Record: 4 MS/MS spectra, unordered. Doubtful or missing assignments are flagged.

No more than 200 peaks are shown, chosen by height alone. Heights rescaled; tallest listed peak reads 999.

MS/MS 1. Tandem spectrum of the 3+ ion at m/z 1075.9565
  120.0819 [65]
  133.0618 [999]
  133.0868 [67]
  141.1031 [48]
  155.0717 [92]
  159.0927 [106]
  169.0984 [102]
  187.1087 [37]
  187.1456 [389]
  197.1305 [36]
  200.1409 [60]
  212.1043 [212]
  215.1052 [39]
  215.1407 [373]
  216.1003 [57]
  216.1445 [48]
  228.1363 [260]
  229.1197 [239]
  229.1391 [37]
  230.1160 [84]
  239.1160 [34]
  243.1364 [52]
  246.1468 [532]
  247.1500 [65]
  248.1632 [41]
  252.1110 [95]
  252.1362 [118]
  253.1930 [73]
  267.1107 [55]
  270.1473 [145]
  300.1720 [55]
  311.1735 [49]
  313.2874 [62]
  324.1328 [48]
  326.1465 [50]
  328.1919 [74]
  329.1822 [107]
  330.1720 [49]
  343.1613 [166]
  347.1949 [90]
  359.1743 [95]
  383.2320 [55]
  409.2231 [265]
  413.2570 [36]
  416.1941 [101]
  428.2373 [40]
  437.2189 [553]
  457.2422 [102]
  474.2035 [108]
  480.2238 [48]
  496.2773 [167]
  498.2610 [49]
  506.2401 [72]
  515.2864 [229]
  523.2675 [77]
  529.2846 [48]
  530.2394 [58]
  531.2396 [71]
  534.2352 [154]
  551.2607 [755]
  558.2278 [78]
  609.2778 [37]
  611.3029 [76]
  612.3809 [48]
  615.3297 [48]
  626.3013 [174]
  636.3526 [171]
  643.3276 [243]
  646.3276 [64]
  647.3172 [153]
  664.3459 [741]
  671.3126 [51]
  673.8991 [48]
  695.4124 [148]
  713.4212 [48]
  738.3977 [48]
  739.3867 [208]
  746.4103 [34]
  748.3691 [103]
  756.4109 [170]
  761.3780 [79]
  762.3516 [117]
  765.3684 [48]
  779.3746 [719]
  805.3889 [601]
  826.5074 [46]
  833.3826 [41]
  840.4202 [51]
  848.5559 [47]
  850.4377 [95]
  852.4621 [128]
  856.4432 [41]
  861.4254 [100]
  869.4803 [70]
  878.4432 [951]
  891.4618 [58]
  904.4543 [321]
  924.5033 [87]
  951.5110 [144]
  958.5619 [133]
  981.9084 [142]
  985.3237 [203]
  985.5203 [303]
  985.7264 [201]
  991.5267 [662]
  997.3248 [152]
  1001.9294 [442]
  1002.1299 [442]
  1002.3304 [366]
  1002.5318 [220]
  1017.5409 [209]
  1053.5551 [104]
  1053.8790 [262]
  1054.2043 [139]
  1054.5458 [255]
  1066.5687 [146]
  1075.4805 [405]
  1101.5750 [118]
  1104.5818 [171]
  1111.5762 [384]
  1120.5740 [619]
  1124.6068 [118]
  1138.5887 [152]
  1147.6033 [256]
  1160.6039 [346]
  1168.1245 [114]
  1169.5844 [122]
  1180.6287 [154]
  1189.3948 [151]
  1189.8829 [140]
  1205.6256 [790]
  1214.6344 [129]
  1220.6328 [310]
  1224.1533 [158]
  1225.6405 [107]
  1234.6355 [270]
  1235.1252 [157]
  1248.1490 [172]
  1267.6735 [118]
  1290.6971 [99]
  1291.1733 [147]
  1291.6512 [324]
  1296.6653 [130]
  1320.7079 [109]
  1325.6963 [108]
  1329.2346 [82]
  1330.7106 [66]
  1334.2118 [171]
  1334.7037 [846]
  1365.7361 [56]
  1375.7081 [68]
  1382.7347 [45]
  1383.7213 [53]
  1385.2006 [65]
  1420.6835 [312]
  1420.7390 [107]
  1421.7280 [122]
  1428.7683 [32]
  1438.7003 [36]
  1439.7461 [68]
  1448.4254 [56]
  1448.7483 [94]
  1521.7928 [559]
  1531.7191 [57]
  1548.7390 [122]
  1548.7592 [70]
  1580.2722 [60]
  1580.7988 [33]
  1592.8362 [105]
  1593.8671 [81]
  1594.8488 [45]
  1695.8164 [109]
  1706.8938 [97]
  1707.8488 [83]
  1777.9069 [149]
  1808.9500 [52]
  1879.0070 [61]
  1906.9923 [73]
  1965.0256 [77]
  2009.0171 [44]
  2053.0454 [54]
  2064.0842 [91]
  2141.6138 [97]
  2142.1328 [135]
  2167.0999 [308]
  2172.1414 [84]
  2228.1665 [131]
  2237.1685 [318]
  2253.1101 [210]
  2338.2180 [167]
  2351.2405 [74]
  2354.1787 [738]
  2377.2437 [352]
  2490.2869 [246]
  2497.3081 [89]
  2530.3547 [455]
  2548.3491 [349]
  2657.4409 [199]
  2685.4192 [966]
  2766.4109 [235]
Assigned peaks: 239.1160 is b2 +HT, 1320.7079 is b12-H2O, 739.3867 is b13-NH3^2
Leading candidate: HTLPTC[Carbamidomethyl]SLLITTRPLALRNLEPLLKQAR
Certainty: outside chance
Other possibilities: EVAKTVFC[Carbamidomethyl]LVLVFALC[Carbamidomethyl]WLPLHLSRILK (outside chance); LPPLPLHIRIQQALTSPLPMTPILEGSHR (outside chance)

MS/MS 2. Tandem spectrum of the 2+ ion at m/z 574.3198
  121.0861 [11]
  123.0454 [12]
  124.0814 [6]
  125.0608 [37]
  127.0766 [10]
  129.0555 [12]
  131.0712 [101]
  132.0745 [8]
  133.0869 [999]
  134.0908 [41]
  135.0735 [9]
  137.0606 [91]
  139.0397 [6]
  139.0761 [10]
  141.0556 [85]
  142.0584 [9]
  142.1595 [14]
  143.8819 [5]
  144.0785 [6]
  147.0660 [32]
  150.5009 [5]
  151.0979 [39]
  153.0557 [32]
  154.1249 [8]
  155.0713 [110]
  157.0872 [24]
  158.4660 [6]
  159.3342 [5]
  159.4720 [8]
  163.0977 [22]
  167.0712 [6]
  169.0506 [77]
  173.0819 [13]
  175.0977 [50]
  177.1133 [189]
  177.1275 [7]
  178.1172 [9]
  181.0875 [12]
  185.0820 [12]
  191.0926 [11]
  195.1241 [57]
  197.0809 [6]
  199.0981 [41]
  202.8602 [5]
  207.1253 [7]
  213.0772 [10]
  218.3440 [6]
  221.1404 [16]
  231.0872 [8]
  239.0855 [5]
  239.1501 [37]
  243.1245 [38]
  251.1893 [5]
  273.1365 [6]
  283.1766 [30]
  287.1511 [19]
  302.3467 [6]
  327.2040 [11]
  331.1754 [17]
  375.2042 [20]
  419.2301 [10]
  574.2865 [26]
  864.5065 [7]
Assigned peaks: -
Leading candidate: no reliable match

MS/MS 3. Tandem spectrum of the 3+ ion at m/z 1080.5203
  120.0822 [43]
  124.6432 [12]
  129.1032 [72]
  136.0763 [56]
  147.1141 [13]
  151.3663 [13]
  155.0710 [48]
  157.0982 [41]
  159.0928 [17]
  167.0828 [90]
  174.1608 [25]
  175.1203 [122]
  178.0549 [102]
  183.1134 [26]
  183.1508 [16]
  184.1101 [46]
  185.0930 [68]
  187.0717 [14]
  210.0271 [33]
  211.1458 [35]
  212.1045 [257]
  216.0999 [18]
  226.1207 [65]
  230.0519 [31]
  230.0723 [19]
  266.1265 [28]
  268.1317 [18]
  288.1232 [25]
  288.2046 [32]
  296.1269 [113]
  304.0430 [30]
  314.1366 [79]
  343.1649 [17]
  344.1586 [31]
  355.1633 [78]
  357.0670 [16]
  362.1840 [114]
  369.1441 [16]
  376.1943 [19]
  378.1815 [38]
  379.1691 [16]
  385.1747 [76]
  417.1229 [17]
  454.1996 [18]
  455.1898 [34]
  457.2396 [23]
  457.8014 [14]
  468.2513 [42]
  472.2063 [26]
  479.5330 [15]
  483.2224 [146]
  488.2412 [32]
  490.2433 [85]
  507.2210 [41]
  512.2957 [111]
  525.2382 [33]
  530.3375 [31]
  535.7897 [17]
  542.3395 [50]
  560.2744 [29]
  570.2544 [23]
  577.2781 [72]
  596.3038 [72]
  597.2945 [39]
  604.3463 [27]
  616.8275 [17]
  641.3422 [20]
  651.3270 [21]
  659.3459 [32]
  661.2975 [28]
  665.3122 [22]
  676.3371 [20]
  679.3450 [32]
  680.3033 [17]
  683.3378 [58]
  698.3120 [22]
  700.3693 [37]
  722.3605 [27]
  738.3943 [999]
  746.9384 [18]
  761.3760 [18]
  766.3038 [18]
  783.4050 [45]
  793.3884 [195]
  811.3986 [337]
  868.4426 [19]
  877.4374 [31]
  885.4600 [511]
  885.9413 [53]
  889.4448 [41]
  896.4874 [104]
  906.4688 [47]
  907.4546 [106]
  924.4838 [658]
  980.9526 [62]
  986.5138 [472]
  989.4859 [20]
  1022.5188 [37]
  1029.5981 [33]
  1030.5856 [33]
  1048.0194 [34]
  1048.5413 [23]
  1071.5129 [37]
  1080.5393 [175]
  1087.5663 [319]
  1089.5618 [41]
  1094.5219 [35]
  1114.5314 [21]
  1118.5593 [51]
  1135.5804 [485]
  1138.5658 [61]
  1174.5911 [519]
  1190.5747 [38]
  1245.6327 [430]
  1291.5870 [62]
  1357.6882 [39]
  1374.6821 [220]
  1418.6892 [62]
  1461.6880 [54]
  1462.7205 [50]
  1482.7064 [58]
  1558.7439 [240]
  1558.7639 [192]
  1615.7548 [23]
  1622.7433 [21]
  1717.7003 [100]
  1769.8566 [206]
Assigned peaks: -
Leading candidate: unidentified

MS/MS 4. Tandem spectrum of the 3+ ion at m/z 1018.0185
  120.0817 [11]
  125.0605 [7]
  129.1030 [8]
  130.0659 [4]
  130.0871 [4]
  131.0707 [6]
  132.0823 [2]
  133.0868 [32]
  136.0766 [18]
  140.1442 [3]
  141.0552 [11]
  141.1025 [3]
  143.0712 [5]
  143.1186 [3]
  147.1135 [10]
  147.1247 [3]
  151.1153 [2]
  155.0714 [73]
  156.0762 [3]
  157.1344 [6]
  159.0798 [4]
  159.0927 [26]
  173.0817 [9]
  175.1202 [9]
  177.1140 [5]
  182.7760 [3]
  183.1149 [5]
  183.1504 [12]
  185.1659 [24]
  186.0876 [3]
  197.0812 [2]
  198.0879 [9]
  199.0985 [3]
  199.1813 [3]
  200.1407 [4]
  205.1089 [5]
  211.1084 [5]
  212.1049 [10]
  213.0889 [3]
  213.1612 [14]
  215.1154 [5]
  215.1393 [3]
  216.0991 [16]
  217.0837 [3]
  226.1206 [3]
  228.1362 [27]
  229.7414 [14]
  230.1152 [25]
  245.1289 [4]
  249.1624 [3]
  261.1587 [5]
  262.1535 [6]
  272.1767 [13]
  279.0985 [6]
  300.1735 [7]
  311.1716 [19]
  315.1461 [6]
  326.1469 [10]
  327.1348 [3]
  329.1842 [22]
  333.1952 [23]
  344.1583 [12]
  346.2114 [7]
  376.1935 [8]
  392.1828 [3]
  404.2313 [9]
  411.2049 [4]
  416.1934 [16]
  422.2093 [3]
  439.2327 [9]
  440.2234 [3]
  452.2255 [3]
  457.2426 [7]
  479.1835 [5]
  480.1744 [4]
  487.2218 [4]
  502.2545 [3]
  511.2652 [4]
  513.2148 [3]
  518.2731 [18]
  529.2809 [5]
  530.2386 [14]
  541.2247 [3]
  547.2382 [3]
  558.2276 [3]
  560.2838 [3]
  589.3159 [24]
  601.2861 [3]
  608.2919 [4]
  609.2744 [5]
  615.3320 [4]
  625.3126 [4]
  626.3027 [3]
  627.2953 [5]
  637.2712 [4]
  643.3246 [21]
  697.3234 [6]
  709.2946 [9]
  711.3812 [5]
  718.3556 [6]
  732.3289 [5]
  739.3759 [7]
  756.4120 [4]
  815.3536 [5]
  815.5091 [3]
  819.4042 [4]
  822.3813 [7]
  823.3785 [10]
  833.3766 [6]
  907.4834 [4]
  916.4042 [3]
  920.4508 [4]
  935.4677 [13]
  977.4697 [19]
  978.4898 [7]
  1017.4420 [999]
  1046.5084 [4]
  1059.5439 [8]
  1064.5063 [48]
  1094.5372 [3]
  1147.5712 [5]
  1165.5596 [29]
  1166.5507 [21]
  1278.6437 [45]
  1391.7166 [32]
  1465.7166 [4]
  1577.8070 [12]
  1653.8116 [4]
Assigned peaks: -
Leading candidate: unknown

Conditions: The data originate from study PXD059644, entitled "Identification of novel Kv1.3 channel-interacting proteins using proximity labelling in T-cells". Sample: Homo sapiens. Proximity-labelling proteomics to find proteins interacting with the Kv1.3 potassium channel in Jurkat T cells. TurboID was fused to the N or C terminus of Kv1.3, or to a C-terminal fusion lacking the PDZ-binding motif, and stably expressed. Biotinylated proteins (streptavidin pull-down) and whole-cell proteomes were compared with untransduced control cells (n=3 per group). The digestion used trypsin. Acquisition instrument: Q Exactive. Note that fragments of known charge are reported as if singly charged.